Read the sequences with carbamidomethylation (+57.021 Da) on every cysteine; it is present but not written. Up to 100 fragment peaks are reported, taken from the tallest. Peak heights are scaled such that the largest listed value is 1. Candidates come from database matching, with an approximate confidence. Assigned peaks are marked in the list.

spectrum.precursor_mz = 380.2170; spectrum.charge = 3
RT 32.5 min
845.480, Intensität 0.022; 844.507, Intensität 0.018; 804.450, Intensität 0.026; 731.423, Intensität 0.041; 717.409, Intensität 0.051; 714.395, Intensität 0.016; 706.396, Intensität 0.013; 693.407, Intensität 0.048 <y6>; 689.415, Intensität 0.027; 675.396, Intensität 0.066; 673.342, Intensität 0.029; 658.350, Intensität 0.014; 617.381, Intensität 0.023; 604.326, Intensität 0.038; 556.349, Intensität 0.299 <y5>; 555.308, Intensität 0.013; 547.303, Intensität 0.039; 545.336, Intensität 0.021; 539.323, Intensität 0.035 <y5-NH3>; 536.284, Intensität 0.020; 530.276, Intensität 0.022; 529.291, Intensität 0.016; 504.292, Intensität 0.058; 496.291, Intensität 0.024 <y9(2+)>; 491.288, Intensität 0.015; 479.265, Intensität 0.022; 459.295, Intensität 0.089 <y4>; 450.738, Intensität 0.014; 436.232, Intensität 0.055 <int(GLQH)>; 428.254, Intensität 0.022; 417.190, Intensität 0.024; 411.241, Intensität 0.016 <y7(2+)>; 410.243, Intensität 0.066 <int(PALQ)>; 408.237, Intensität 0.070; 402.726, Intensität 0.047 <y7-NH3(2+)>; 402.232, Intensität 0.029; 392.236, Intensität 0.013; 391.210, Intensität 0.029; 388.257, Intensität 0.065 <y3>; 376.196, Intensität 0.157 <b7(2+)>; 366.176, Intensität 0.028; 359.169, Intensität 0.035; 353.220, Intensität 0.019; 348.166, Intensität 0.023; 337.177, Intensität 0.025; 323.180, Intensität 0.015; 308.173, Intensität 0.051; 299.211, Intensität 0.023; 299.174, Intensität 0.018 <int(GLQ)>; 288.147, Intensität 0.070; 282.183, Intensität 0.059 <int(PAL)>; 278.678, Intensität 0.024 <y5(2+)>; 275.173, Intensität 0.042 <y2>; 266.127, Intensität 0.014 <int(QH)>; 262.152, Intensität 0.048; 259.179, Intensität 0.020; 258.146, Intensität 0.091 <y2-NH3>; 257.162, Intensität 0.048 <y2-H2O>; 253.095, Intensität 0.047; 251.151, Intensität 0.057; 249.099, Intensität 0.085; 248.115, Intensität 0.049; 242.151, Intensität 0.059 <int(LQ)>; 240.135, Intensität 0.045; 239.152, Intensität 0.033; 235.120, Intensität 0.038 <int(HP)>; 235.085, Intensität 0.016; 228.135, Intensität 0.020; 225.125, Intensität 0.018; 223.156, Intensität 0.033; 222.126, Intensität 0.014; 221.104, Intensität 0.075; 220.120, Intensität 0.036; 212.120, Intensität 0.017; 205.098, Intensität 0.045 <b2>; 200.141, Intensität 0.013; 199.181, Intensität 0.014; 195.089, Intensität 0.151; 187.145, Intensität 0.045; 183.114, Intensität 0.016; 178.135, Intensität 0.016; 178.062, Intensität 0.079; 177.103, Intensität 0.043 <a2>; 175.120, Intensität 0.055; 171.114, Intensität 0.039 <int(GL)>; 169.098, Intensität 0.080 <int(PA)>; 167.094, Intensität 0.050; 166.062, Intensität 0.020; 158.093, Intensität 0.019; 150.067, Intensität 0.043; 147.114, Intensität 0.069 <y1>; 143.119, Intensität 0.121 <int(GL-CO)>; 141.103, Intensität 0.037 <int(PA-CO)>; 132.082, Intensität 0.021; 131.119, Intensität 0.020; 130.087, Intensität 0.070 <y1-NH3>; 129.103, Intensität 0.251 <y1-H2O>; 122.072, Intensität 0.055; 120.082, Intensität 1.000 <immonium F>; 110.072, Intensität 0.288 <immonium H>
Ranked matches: {"FGLQHPALQK": 0.90}
Modifications: none
Chemical formula: C53H83N15O13
Calculated mass: 1137.6295 Da
Error: -0.3 ppm
Matched intensity: 59%
Bonds covered: 9 of 9
Protein: Zinc finger and BTB domain-containing protein 39 (ZBTB39, O15060)
Protein positions: 572-581
Organism: Homo sapiens

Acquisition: Taxon: Homo sapiens. Fragmentation mode: HCD.